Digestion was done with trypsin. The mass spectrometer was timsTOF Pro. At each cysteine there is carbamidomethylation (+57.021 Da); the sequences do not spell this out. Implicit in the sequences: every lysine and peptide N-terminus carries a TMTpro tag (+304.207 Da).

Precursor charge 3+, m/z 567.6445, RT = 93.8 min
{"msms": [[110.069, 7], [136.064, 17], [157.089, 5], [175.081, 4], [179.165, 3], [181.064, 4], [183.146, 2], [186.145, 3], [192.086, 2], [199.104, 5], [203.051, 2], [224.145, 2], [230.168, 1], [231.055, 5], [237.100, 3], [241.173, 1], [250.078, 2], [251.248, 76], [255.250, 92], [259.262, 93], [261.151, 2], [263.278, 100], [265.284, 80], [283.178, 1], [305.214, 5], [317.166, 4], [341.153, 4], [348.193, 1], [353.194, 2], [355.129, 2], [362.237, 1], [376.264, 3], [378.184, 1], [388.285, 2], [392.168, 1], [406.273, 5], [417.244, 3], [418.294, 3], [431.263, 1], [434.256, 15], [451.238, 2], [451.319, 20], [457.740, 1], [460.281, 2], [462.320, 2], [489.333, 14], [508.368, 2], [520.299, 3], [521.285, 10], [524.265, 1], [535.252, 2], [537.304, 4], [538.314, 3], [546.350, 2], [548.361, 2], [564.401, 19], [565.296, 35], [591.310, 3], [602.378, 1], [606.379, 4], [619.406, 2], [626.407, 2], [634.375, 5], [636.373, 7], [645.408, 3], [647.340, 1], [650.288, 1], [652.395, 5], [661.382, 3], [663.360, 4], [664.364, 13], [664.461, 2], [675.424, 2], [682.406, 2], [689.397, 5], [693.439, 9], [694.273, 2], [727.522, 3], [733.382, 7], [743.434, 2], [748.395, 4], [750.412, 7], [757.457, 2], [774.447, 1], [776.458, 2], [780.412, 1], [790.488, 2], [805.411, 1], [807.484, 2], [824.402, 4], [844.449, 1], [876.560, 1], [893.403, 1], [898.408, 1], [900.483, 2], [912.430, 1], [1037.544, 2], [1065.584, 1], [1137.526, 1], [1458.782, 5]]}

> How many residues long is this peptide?
Residues: 9.

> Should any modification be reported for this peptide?
No modification to report.

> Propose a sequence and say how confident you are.
EMVCSPELK (0.99)

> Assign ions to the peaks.
451.319 -> y1, 564.401 -> y2, 693.439 -> y3, 790.488 -> y4, 1037.544 -> y6, 434.256 -> b1, 565.296 -> b2, 664.364 -> b3, 824.402 -> b4, 1137.526 -> b7, 675.424 -> y3-H2O, 893.403 -> b5-H2O, 537.304 -> a2, 636.373 -> a3, 305.214 -> cleaved tag